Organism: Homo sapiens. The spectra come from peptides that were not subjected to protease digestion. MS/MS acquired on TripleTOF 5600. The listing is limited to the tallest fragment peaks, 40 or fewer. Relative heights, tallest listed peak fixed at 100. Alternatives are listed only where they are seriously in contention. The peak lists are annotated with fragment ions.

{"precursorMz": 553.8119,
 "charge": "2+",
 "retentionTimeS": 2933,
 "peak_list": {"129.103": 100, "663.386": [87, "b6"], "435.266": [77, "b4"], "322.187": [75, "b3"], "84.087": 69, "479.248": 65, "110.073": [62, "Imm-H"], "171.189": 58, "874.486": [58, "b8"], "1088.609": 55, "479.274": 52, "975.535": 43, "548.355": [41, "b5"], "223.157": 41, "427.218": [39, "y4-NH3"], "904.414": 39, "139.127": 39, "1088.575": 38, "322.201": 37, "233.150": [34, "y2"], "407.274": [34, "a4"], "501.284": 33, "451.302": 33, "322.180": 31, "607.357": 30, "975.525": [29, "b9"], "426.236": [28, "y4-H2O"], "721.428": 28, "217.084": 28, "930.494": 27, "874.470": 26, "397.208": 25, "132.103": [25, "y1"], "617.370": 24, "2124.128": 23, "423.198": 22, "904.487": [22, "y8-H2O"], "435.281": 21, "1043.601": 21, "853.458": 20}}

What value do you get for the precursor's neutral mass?
1105.609 Da = 2 × (m/z − 1.00728).

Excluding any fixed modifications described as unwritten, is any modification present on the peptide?
No modifications to list.

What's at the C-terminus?
Leucine or isoleucine, written L/I.

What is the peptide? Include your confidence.
AIHLIDPNTL
Certainty: 0.99

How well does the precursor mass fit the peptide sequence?
Compared with the calculated m/z (553.8139), the error amounts to -3.5 ppm.

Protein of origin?
60S ribosomal export protein NMD3 (NMD3, Q96D46), residues 280 to 289.